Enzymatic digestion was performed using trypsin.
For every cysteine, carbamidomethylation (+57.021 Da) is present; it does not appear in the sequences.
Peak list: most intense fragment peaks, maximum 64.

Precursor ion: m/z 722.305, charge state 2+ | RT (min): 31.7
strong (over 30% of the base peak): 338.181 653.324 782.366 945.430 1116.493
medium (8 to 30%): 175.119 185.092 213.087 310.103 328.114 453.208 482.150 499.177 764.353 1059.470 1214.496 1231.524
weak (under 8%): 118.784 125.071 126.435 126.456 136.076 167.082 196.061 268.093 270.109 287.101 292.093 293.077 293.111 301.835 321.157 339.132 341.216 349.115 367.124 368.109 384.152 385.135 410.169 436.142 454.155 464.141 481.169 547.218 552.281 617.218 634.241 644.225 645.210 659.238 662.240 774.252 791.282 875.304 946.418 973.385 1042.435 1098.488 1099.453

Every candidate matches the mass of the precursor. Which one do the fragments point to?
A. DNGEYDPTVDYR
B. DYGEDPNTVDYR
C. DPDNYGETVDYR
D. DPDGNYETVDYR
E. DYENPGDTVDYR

Answer: D, DPDGNYETVDYR.

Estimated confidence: confident, 99%
Peaks accounted for: 136.076: imm(Y); 175.119: y1; 185.092: a2; 213.087: b2; 270.109: internal PDG; 287.101: internal DGN; 293.111: internal YE; 310.103: b3-H2O; 321.157: y2-NH3; 328.114: b3; 338.181: y2; 367.124: b4-H2O; 384.152: internal PDGN; 385.135: b4; 453.208: y3; 481.169: b5-H2O; 482.150: b5-NH3; 499.177: b5; 547.218: internal PDGNY; 552.281: y4; 644.225: b6-H2O; 645.210: b6-NH3; 653.324: y5; 662.240: b6; 764.353: y6-H2O; 774.252: b7-NH3; 782.366: y6; 791.282: b7; 875.304: b8-NH3; 945.430: y7; 973.385: b9-H2O; 1059.470: y8; 1098.488: y9-H2O; 1116.493: y9; 1214.496: y10-NH3; 1231.524: y10